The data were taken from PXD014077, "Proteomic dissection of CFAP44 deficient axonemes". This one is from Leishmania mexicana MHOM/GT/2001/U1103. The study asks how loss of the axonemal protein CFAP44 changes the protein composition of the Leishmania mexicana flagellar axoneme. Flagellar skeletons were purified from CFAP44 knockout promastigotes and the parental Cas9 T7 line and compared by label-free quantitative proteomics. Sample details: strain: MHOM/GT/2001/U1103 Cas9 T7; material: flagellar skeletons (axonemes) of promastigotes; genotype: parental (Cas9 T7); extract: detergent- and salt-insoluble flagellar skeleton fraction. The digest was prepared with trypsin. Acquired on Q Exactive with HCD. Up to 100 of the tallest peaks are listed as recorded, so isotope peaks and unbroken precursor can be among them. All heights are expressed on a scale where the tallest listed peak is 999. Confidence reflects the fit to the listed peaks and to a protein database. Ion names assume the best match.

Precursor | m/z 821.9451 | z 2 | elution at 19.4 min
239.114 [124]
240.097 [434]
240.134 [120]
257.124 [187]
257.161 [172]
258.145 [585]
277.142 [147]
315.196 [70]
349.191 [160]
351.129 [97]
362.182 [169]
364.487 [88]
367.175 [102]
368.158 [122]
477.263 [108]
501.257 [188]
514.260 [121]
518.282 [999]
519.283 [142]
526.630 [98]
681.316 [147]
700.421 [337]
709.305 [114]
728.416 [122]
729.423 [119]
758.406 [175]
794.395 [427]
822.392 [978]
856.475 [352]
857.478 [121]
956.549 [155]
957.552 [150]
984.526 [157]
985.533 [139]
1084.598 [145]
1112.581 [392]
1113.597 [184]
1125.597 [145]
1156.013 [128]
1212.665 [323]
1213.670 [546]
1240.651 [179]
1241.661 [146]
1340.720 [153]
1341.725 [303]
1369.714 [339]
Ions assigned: 1125.597: y9, 362.182: b3 +[Gln->pyro-Glu]-QLH, 518.282: b4 +R, 728.416: b6 +PL, 856.475: b7 +Q, 984.526: b8 +Q, 1112.581: b9 +Q, 1240.651: b10 +Q, 257.161: y2-H2O, 258.145: y2-NH3, 514.260: y4-NH3, 501.257: b4-NH3, 700.421: a6, 1084.598: a9, 519.283: b4 isotope, 857.478: b7 isotope, 985.533: b8 isotope, 1241.661: b10 isotope
Peptide: [Gln->pyro-Glu]-QLHRPLQQQQQQK
P(correct): 99%
Competing matches: none in contention
Monoisotopic mass: 1641.8699 Da
Share of listed intensity explained: 43%
Cleavages seen: 7 of 12
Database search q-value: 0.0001
From protein: Uncharacterized protein (LMXM_22_1280, E9AVW0)
Residues: 199-211
Observed mass: 1641.876 Da
Stretches of unproven order: Q1-H3, P5-L6, Q11-K13